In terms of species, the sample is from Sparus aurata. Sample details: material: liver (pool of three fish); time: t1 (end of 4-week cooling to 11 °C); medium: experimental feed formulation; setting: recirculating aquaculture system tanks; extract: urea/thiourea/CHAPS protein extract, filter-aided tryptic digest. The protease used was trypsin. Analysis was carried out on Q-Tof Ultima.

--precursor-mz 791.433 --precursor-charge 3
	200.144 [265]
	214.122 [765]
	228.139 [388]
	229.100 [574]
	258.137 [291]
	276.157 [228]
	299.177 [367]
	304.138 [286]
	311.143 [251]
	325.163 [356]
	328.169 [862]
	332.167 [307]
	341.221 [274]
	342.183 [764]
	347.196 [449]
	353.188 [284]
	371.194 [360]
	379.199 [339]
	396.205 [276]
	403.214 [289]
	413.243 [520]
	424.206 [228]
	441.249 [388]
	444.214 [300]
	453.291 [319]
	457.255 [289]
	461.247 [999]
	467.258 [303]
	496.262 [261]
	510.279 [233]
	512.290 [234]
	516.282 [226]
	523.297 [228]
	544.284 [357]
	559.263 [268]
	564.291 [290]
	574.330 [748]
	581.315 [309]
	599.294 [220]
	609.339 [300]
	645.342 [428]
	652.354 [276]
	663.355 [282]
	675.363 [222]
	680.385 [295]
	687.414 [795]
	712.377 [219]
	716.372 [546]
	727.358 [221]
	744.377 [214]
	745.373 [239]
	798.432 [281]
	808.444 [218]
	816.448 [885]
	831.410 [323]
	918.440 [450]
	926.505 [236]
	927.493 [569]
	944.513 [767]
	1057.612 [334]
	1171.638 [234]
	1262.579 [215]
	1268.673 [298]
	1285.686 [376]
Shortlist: {"VNNIAYSVLINNLQELLNAEK": "almost certain, 99%"}
Elemental formula: C105H174N28O34 | Matched intensity: 52% | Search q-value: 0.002
Ion assignments: 276.157: y2, 347.196: y3, 461.247: y4, 574.330: y5, 687.414: y6, 816.448: y7, 944.513: y8, 1057.612: y9, 1171.638: y10, 1285.686: y11, 214.122: b2, 328.169: b3, 441.249: b4, 512.290: b5, 675.363: b6, 444.214: y4-NH3, 798.432: y7-H2O, 926.505: y8-H2O, 927.493: y8-NH3, 1268.673: y11-NH3, 311.143: b3-NH3, 744.377: b7-H2O, 745.373: b7-NH3, 341.221: internal LIN, 342.183: internal NNI, 353.188: internal LQE-H2O, 371.194: internal LQE